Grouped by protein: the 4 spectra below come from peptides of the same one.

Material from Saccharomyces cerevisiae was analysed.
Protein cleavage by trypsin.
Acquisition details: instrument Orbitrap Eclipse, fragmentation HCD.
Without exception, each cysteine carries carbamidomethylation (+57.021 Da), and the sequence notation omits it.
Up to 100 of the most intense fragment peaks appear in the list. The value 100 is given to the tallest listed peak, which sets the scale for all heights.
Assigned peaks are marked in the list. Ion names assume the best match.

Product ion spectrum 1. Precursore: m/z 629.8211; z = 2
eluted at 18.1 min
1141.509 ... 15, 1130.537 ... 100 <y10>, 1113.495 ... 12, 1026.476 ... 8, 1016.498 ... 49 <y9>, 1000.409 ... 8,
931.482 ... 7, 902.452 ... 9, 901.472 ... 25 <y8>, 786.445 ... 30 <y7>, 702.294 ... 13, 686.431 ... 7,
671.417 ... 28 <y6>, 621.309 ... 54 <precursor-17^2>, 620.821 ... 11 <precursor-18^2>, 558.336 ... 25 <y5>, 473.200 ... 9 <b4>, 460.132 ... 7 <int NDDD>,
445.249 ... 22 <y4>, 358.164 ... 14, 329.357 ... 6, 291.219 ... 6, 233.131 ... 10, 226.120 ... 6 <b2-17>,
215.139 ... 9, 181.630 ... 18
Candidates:
- KNDDDIINGVR (confidence 0.99)

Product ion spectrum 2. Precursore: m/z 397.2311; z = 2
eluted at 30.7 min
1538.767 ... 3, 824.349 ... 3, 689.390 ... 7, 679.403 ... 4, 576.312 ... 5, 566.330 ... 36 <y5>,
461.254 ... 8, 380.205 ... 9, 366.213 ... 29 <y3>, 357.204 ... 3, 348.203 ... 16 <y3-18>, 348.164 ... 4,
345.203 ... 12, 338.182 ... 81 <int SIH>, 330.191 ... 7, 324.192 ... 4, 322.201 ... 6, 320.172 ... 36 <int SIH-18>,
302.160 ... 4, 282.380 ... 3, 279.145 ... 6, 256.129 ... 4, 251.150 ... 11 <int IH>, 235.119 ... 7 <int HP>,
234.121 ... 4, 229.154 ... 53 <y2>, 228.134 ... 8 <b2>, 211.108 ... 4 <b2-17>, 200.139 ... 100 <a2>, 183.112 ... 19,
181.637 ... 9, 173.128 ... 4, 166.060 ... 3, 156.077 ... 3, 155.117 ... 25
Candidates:
- NISIHPL (confidence 0.95)

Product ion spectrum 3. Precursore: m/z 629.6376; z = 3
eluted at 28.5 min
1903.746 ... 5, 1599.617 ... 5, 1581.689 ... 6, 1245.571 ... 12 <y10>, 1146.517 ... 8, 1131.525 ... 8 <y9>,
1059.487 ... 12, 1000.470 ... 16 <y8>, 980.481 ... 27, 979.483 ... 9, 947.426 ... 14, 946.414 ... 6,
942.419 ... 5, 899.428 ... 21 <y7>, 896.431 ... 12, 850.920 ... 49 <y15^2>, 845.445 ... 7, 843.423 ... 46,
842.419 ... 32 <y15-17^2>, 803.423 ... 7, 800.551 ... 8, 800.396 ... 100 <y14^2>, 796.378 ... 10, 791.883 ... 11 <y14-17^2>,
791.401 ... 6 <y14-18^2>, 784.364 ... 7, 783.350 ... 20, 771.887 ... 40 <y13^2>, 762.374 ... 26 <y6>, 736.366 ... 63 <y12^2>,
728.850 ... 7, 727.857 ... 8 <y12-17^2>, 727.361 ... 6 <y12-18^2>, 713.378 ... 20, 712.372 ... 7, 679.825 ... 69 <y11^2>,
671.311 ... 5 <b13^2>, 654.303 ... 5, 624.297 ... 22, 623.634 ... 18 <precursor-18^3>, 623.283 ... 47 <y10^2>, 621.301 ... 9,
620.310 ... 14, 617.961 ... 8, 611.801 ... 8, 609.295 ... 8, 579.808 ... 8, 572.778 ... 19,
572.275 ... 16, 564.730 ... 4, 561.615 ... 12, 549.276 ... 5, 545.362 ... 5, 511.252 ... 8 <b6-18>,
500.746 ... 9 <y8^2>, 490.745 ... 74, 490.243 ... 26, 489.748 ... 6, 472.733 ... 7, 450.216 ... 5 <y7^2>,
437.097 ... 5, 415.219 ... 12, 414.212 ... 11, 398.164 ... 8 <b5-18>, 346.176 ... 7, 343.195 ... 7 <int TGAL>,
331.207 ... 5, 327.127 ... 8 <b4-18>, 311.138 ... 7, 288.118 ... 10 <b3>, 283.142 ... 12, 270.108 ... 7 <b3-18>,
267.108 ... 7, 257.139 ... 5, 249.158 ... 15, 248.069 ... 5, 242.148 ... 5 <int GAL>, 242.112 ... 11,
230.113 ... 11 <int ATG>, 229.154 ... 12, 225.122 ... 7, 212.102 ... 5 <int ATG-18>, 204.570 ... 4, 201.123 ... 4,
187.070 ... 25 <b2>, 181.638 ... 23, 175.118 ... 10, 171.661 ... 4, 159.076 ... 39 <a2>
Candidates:
- N(+0.98)ATGALLNMTHSEENRK (confidence 0.98)

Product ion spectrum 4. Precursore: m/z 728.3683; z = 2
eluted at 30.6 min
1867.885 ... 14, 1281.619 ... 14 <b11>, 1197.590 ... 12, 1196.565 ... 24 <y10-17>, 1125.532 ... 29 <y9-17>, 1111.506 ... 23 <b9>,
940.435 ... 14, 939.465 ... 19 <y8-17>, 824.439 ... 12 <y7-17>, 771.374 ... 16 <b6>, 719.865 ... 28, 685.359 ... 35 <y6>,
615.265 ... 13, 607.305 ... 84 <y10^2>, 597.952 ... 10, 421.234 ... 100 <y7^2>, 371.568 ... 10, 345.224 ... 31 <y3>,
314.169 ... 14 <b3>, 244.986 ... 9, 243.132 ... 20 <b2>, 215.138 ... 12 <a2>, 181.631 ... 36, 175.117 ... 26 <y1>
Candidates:
- IEAWDRPNEGIR (confidence 0.99)

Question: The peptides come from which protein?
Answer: Vacuolar protein 8 (VAC8, P39968).

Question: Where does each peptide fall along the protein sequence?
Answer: NATGALLNMTHSEENRK (186-202), NISIHPL (318-324), IEAWDRPNEGIR (455-466), KNDDDIINGVR (504-514).

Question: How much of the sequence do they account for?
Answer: 47 out of 578 residues (8%).